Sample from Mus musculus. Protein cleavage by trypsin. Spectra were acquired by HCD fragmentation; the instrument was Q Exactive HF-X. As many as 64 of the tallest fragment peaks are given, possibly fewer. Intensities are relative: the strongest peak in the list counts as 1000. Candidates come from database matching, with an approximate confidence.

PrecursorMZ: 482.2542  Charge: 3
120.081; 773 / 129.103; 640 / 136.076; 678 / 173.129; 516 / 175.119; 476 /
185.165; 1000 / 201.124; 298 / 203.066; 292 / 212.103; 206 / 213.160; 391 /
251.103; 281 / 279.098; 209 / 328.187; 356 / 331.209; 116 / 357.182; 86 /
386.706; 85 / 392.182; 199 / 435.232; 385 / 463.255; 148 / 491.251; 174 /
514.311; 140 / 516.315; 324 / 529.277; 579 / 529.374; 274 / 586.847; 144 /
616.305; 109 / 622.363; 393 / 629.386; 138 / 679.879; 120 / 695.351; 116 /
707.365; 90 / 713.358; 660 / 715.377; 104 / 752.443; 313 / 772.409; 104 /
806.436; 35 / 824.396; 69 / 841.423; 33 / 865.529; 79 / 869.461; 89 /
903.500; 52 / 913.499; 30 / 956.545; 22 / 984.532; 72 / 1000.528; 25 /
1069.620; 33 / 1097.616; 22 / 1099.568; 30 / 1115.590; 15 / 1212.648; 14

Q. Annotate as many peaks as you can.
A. y(1)+ (175.119), y(4)+ (529.277), y(5)+ (616.305), y(6)+ (713.358), y(6)++ (357.182), y(7)+ (841.423), b(2)+ (213.160), b(3)+ (328.187), b(4)+ (491.251), y(6)-H2O+ (695.351), y(7)-NH3+ (824.396), a(2)+ (185.165), a(4)+ (463.255), internal DY-CO (251.103), internal DY (279.098), internal LDY (392.182), Y immonium (136.076)

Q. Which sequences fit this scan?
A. {"VLDYIQPSPQER": 0.99}

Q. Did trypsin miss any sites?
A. It has none.

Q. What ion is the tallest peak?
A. The peak at m/z 185.165 is the ion a(2)+, which here means the first 2 residues (VL), charge 1+, minus CO.